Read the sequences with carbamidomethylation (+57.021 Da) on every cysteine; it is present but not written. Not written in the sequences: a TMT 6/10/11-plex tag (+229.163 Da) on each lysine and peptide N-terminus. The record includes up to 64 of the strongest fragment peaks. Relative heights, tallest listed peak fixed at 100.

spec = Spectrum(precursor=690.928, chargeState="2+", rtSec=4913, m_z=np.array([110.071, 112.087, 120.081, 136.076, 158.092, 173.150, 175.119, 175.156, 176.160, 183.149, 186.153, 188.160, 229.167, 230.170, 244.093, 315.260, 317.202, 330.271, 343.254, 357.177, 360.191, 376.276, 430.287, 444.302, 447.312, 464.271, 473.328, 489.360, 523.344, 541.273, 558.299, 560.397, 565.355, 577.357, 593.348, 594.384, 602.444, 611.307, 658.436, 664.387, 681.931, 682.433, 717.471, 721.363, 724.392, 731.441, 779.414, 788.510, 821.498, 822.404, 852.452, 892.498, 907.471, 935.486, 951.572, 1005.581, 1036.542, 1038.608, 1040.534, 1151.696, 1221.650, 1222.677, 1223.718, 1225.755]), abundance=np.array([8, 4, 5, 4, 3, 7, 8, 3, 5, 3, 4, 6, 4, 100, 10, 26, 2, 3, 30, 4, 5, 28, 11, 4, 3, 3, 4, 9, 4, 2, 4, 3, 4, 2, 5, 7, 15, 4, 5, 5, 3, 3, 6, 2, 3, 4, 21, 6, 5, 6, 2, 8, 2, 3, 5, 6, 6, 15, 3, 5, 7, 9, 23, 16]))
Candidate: ISYADLLK
Confidence: 99%
Other possibilities: n/a
Monoisotopic mass: 1379.8430 Da; Bond coverage: 7 of 7
Assignments:
  376.276 y1 +K
  489.360 y2 +L
  602.444 y3 +L
  717.471 y4 +D
  788.510 y5 +A
  951.572 y6 +Y
  1038.608 y7 +S
  343.254 b1 +I
  430.287 b2 +S
  593.348 b3 +Y
  664.387 b4 +A
  779.414 b5 +D
  892.498 b6 +L
  1005.581 b7 +L
  315.260 a1
  565.355 a3
  136.076 immonium Y
  230.170 intact tag

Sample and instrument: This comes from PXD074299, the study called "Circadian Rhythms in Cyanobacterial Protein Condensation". The sample analysed here came from Synechococcus elongatus PCC 7942 = FACHB-805. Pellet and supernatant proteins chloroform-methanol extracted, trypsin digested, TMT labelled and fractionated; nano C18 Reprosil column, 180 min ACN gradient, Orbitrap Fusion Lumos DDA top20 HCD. Conditions of this sample: strain: PCC 7942; time: dusk; extract: insoluble pellet fraction. Protein digestion was performed with trypsin. Instrument = Orbitrap Fusion Lumos; fragmentation = HCD.